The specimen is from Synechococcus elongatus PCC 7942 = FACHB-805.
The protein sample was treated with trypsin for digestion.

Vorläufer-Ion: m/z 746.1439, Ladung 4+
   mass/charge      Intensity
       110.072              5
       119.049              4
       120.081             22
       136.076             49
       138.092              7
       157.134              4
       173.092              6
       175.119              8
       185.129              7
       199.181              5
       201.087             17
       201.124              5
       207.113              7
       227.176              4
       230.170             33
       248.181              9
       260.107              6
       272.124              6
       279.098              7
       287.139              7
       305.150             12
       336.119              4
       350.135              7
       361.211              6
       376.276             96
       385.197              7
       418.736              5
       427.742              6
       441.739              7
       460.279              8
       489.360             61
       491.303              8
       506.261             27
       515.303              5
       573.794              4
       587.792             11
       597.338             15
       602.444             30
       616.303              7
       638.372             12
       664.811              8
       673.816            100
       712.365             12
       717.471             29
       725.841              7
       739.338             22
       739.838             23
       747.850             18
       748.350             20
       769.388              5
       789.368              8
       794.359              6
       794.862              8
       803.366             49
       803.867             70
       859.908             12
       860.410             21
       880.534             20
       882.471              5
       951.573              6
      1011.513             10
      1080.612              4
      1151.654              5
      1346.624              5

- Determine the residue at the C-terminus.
  Lysine (K)

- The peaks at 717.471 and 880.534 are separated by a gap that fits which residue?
  Measured gap 163.063 versus residue mass 163.063: a match to tyrosine (Y).

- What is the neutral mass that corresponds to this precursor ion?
  Evaluating 4 × (m/z − 1.00728) gives 2980.546 Da.

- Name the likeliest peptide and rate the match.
  (+229.16)-MVHNGIEYGDMQLIAEAYDLLK(+229.16)
Conf.: confident
Alternatives: none close

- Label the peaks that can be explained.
  110.07 -> imm. H | 136.08 -> imm. Y | 230.17 -> tag ion | 272.12 -> internal AEA | 336.12 -> internal YGD | 350.14 -> internal EYG | 361.21 -> b1 | 376.28 -> y1 | 460.28 -> b2 | 489.36 -> y2 | 597.34 -> b3 | 602.44 -> y3 | 664.81 -> b10-17(2+) | 717.47 -> y4 | 794.36 -> b12-17(2+) | 794.86 -> b12-17(2+)+i | 880.53 -> y5 | 951.57 -> y6 | 1080.61 -> y7 | 1151.65 -> y8

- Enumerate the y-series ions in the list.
  y1, y2, y3, y4, y5, y6, y7 and y8.